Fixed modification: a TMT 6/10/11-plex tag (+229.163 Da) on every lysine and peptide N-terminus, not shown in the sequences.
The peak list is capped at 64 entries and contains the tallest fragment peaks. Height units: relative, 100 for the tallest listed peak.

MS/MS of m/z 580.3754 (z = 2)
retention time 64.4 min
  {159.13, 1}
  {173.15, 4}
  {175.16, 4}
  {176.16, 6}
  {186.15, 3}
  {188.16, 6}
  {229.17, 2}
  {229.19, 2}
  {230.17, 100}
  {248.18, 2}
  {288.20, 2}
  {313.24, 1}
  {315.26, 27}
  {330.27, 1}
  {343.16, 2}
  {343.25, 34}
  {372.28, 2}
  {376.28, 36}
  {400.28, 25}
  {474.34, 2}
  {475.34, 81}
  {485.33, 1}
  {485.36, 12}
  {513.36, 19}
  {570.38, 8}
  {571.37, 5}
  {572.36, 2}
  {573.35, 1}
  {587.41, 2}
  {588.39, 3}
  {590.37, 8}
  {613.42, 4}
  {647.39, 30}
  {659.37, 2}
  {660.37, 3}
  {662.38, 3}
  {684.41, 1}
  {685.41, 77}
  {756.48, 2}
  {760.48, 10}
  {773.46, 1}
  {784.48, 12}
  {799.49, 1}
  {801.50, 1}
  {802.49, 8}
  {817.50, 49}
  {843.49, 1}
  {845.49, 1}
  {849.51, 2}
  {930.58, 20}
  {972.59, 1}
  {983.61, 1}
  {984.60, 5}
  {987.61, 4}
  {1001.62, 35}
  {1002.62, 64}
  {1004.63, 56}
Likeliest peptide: LGLGDVK
Confidence in the match: very high
Modified residues: only the fixed ones
Chemical formula: C47[13C]8H96N10[15N]2O14
Monoisotopic mass: 1158.7378 Da
Mass error: -1.3 ppm
Matched intensity: 68%
Backbone bonds with an ion: 6 of 6
Organism: Drosophila melanogaster
Residues the ladder does not order: none
Peaks accounted for:
  {159.13, 1} (?)
  {173.15, 4} (?)
  {175.16, 4} (?)
  {176.16, 6} (?)
  {186.15, 3} (?)
  {188.16, 6} (?)
  {229.17, 2} (?)
  {229.19, 2} (?)
  {230.17, 100} (cleaved tag)
  {248.18, 2} (?)
  {288.20, 2} (?)
  {313.24, 1} (?)
  {315.26, 27} (a1)
  {330.27, 1} (?)
  {343.16, 2} (GLGD internal)
  {343.25, 34} (b1)
  {372.28, 2} (a2)
  {376.28, 36} (y1)
  {400.28, 25} (b2)
  {474.34, 2} (?)
  {475.34, 81} (y2)
  {485.33, 1} (?)
  {485.36, 12} (a3)
  {513.36, 19} (b3)
  {570.38, 8} (b4)
  {571.37, 5} (precursor-H2O^2+)
  {572.36, 2} (y3-H2O)
  {573.35, 1} (y3-NH3)
  {587.41, 2} (?)
  {588.39, 3} (?)
  {590.37, 8} (y3)
  {613.42, 4} (?)
  {647.39, 30} (y4)
  {659.37, 2} (?)
  {660.37, 3} (?)
  {662.38, 3} (?)
  {684.41, 1} (?)
  {685.41, 77} (b5)
  {756.48, 2} (a6)
  {760.48, 10} (y5)
  {773.46, 1} (?)
  {784.48, 12} (b6)
  {799.49, 1} (y6-H2O)
  {801.50, 1} (?)
  {802.49, 8} (?)
  {817.50, 49} (y6)
  {843.49, 1} (?)
  {845.49, 1} (?)
  {849.51, 2} (?)
  {930.58, 20} (?)
  {972.59, 1} (?)
  {983.61, 1} (?)
  {984.60, 5} (?)
  {987.61, 4} (?)
  {1001.62, 35} (?)
  {1002.62, 64} (?)
  {1004.63, 56} (?)

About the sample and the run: The sample analysed here came from Drosophila melanogaster. Sample details: run type: fraction series; strain: w1118; material: thorax (skeletal muscle), male; mixed conditions: age 1 week and 8 weeks; fraction: 1. The protease here was trypsin. Instrument: Orbitrap Fusion (fragmentation by HCD).